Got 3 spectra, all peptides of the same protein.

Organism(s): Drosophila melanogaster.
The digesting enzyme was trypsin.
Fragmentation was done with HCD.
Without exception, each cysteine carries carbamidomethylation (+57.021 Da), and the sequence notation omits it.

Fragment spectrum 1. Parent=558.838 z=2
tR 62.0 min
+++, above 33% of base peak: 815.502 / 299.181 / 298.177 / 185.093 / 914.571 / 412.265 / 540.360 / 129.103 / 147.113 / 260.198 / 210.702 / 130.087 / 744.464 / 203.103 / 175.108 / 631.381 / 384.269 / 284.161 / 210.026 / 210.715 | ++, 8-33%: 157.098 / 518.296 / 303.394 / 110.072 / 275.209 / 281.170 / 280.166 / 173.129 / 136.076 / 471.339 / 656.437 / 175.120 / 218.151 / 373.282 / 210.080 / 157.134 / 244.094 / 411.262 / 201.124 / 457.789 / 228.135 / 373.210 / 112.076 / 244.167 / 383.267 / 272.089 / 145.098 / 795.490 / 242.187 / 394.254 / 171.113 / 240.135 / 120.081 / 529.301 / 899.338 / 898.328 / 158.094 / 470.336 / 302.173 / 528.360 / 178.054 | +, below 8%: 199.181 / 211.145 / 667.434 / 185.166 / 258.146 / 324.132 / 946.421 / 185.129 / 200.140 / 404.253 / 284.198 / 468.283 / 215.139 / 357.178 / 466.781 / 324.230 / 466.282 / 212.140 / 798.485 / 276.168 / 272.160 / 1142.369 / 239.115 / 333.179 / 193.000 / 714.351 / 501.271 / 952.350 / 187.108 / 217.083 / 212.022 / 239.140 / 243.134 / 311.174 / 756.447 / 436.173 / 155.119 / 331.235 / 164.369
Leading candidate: TTVALINEKK
Est. probability: 99%
Fragment assignments: 129.103 [y1-18]; 130.087 [y1-17]; 147.113 [y1]; 175.108 [a2]; 185.093 [b2-18]; 203.103 [b2]; 272.160 [internal-TVA]; 275.209 [y2]; 284.161 [b3-18]; 284.198 [internal-VAL]; 302.173 [b3]; 357.178 [internal-INE]; 373.210 [b4]; 404.253 [y3]; 457.789 [y8^2]; 468.283 [b5-18]; 501.271 [y4-17]; 518.296 [y4]; 631.381 [y5]; 744.464 [y6]; 815.502 [y7]; 914.571 [y8]

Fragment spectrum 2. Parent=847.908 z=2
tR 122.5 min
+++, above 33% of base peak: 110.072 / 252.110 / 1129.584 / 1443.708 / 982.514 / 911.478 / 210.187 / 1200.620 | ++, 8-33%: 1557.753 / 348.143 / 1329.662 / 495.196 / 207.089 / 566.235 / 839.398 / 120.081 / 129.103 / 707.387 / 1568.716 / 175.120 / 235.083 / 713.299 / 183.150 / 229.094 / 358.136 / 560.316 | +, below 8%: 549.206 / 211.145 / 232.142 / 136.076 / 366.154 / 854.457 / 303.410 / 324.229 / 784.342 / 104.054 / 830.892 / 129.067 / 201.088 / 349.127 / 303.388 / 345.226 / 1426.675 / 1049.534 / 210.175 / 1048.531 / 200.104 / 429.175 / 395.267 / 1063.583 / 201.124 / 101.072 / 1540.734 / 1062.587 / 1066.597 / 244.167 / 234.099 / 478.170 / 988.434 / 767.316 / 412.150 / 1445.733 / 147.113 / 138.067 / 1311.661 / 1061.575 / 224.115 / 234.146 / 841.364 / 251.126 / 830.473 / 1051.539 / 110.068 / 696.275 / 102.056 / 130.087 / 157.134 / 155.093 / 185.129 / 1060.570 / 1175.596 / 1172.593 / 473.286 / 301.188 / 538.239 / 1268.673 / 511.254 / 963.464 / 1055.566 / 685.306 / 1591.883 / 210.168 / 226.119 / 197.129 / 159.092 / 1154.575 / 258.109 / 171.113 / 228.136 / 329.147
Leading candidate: HNNEAFAGFFSQIGR
Est. probability: 99%
Fragment assignments: 101.072 [Q immonium]; 102.056 [E immonium]; 110.072 [H immonium]; 120.081 [F immonium]; 129.067 [internal-AG]; 171.113 [internal-IG]; 175.120 [y1]; 201.088 [internal-EA]; 224.115 [a2]; 229.094 [internal-NN]; 232.142 [y2]; 234.099 [b2-18]; 235.083 [b2-17]; 252.110 [b2]; 345.226 [y3]; 348.143 [b3-18]; 349.127 [b3-17]; 358.136 [internal-NNE]; 366.154 [b3]; 429.175 [internal-NNEA]; 473.286 [y4]; 478.170 [b4-17]; 495.196 [b4]; 538.239 [a5]; 549.206 [b5-17]; 560.316 [y5]; 566.235 [b5]; 685.306 [a6]; 696.275 [b6-17]; 707.387 [y6]; 713.299 [b6]; 767.316 [b7-17]; 784.342 [b7]; 839.398 [precursor-17^2]; 841.364 [b8]; 854.457 [y7]; 911.478 [y8]; 982.514 [y9]; 988.434 [b9]; 1129.584 [y10]; 1200.620 [y11]; 1311.661 [y12-18]; 1329.662 [y12]; 1426.675 [y13-17]; 1443.708 [y13]; 1540.734 [y14-17]; 1557.753 [y14]

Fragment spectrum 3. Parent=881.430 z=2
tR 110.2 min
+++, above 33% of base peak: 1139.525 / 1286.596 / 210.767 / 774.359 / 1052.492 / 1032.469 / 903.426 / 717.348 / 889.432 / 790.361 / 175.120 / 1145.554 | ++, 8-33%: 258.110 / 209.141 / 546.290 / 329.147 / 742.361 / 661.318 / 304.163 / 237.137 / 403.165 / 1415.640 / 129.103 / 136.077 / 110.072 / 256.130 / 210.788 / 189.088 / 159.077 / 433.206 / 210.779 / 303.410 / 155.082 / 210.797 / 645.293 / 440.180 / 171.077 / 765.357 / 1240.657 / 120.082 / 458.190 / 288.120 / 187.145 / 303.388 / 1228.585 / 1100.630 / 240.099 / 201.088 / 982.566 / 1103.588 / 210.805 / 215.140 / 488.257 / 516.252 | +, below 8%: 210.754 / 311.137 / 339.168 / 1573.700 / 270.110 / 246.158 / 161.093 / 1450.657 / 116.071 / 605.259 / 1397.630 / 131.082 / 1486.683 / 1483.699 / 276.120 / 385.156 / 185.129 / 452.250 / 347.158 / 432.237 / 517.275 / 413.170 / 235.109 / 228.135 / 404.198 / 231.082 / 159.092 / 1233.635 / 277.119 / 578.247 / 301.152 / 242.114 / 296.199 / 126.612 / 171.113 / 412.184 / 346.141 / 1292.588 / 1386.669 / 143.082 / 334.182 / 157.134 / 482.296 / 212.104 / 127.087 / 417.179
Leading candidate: LTPGTM[Oxidation]IEWGNNWAR
Est. probability: 99%
Fragment assignments: 159.092 [W immonium]; 175.120 [y1]; 187.145 [a2]; 215.140 [b2]; 246.158 [y2]; 256.130 [internal-TPG]; 403.165 [internal-PGTM[Oxidation]]; 432.237 [y3]; 452.250 [b5-18]; 516.252 [internal-PGTM[Oxidation]I]; 645.293 [internal-PGTM[Oxidation]IE]; 717.348 [y6]; 742.361 [y13-64^2]; 765.357 [y13-18^2]; 774.359 [y13^2]; 903.426 [y7]; 1032.469 [y8]; 1145.554 [y9]; 1228.585 [y10-64]; 1292.588 [y10]; 1386.669 [y12-64]; 1450.657 [y12]
Apparently also in the isolation window: STSAEFSYVEDIEER (2+), giving 189.088 [b2]; 276.120 [b3]; 304.163 [y2]; 347.158 [b4]; 433.206 [y3]; 546.290 [y4]; 661.318 [y5]; 790.361 [y6]; 889.432 [y7]; 1052.492 [y8]; 1139.525 [y9]; 1286.596 [y10]; 1415.640 [y11]; 1486.683 [y12]; 1573.700 [y13]

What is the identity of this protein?
Protein NipSnap (Nipsnap, Q9VXK0).

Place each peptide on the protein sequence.
TTVALINEKK (81-90), LTPGTMIEWGNNWAR (181-195), HNNEAFAGFFSQIGR (202-216).

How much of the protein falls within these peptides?
Out of 273 residues, 40; that is 15%.